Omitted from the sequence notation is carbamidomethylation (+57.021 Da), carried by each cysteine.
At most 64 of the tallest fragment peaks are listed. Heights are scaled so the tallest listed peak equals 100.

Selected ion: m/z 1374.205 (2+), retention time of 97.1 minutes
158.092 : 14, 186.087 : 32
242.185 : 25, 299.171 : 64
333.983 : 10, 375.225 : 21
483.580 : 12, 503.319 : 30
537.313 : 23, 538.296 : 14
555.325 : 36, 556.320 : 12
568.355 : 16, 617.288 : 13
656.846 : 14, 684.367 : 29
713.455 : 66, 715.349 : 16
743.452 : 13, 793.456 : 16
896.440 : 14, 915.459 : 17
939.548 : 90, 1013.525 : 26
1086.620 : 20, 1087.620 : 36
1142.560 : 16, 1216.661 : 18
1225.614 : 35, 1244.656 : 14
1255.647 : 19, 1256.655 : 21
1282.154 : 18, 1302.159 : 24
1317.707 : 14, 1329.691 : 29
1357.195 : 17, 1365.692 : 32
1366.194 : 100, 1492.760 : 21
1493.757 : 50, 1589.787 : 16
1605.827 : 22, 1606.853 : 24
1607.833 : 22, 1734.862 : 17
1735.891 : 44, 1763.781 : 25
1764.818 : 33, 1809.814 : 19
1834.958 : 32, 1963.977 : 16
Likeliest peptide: NALKQETEVELYNEFPEPIKLDK (prob. 99%)
Modified residues: none | Formula: C124H195N29O41 | Monoisotopic mass: 2746.4065 Da | Matched intensity: 57% | Cleavages seen: 13 of 22 | Residues whose order the peaks leave open: N1-A2, K4-Q5, T7-V9, N13-E14, P16-E17, P18-I19, L21-K23
Interpreted peaks: 158.092 is a2+ | 186.087 is b2+ | 242.185 is int LK | 299.171 is b3+ | 375.225 is y3+ | 503.319 is y4+ | 537.313 is b5-H2O+ | 538.296 is b5-NH3+ | 555.325 is b5+ | 656.846 is y11-NH3++ | 684.367 is b6+ | 713.455 is y6+ | 896.440 is b8-H2O+ | 939.548 is y8+ | 1013.525 is b9+ | 1086.620 is y9+ | 1142.560 is b10+ | 1255.647 is b11+ | 1256.655 is b11+ iso1 | 1329.691 is y11+ | 1365.692 is precursor-NH3++ | 1366.194 is precursor-NH3++ iso1 | 1492.760 is y12+ | 1605.827 is y13+

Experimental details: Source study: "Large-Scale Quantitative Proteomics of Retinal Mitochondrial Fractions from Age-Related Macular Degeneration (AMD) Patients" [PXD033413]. The sample material stems from Homo sapiens. Sample conditions: material: retinal pigment epithelium, organelle-enriched fraction; clinical group: early AMD (Minnesota Grading System stage 2). Digestion enzyme: trypsin. Instrument | Orbitrap Fusion Lumos.